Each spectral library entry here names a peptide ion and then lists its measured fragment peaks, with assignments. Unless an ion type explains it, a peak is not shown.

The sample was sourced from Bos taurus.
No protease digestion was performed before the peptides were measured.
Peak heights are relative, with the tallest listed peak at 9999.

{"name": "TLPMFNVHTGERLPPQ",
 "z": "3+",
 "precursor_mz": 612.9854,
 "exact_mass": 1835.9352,
 "peaks": [[187.144, 1232, "a(2)"], [215.138, 267, "b(2)"], [341.180, 291, "y(3)"], [589.277, 131, "internal PMFNV"], [726.336, 103, "internal PMFNVH"], [796.430, 195, "y(7)"], [897.476, 309, "y(8)"], [1034.535, 502, "y(9)"], [1247.635, 187, "y(11)"], [1376.696, 141, "y(12)-H2O"], [1394.710, 1005, "y(12)"], [1525.747, 705, "y(13)"], [1604.788, 1406, "y(14)-H2O"], [1622.806, 9999, "y(14)"]]}
Chance of being right: 0.99

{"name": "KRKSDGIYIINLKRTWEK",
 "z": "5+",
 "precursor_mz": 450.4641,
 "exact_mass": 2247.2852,
 "peaks": [[129.102, 1052, "y(1)-H2O"], [130.086, 277, "y(1)-NH3"], [136.075, 1994, "Y immonium"], [147.112, 443, "y(1)"], [200.139, 360, "internal IN-CO"], [228.134, 269, "internal IN"], [258.144, 237, "y(2)-H2O"], [384.229, 187, "b(7)-H2O²⁺"], [465.759, 253, "b(8)-H2O²⁺"], [528.798, 302, "y(8)-H2O²⁺"], [585.344, 221, "y(9)-H2O²⁺"], [615.358, 542, "b(5)"], [642.375, 149, "y(10)-NH3²⁺"], [672.380, 500, "b(6)"], [701.372, 325, "y(5)-H2O"], [719.381, 389, "y(5)"], [757.465, 1871, "a(7)"], [768.438, 727, "b(7)-NH3"], [785.461, 4121, "b(7)"], [847.475, 1579, "y(6)"], [920.528, 2715, "a(8)"], [931.500, 1405, "b(8)-NH3"], [948.523, 9999, "b(8)"], [960.562, 2497, "y(7)"], [1033.612, 2293, "a(9)"], [1044.582, 447, "b(9)-NH3"], [1057.576, 2512, "y(8)-NH3"], [1061.604, 6884, "b(9)"], [1074.601, 8691, "y(8)"], [1170.662, 1247, "y(9)-NH3"], [1174.691, 614, "b(10)"], [1187.685, 6225, "y(9)"], [1288.736, 207, "b(11)"], [1300.767, 1507, "y(10)"], [1463.834, 1027, "y(11)"], [2120.191, 1059, "y(17)"], [2248.279, 6611, "precursor"]]}
Chance of being right: 0.99

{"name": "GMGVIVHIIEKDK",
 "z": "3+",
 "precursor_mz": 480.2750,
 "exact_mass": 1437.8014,
 "peaks": [[110.072, 206, "H immonium"], [129.102, 1093, "y(1)-H2O"], [147.112, 165, "y(1)"], [157.097, 110, "internal GV"], [161.074, 1421, "a(2)"], [189.069, 500, "b(2)"], [246.090, 165, "b(3)"], [262.138, 183, "y(2)"], [270.180, 523, "internal GVI"], [350.218, 121, "internal IVH"], [369.249, 136, "internal GVIV"], [390.234, 180, "y(3)"], [519.280, 171, "y(4)"], [614.344, 161, "y(5)-H2O"], [632.360, 590, "y(5)"], [745.445, 710, "y(6)"], [864.497, 193, "y(7)-H2O"], [882.502, 2497, "y(7)"], [981.571, 1544, "y(8)"], [1094.657, 2315, "y(9)"], [1193.724, 701, "y(10)"], [1232.728, 657, "y(11)-H2O"], [1250.742, 9999, "y(11)"], [1381.784, 220, "y(12)"]]}
Chance of being right: 0.99

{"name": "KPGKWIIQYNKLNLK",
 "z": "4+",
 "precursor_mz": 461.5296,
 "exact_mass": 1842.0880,
 "peaks": [[129.102, 1766, "y(1)-H2O"], [130.086, 248, "y(1)-NH3"], [136.075, 345, "Y immonium"], [147.112, 428, "y(1)"], [159.091, 171, "W immonium"], [186.123, 206, "internal GK"], [226.154, 152, "b(2)"], [242.149, 222, "internal IQ"], [260.196, 159, "y(2)"], [283.175, 339, "b(3)"], [374.238, 393, "y(3)"], [411.270, 173, "b(4)"], [469.254, 406, "internal PGKW"], [485.285, 143, "internal GKWI"], [487.323, 740, "y(4)"], [582.337, 411, "internal PGKWI"], [615.417, 318, "y(5)"], [682.436, 702, "a(6)"], [695.420, 310, "internal PGKWII"], [710.439, 464, "b(6)"], [729.461, 598, "y(6)"], [892.522, 1825, "y(7)"], [934.553, 198, "b(8)-NH3"], [1003.553, 1723, "y(8)-NH3"], [1020.579, 1592, "y(8)"], [1116.640, 248, "y(9)-NH3"], [1133.661, 2866, "y(9)"], [1246.745, 1167, "y(10)"], [1432.828, 1149, "y(11)"], [1560.922, 729, "y(12)"], [1617.944, 1200, "y(13)"], [1679.943, 197, "b(14)-NH3"], [1697.967, 1511, "y(14)-NH3"], [1714.993, 9999, "y(14)"], [1843.088, 3933, "precursor"]]}
Chance of being right: 0.99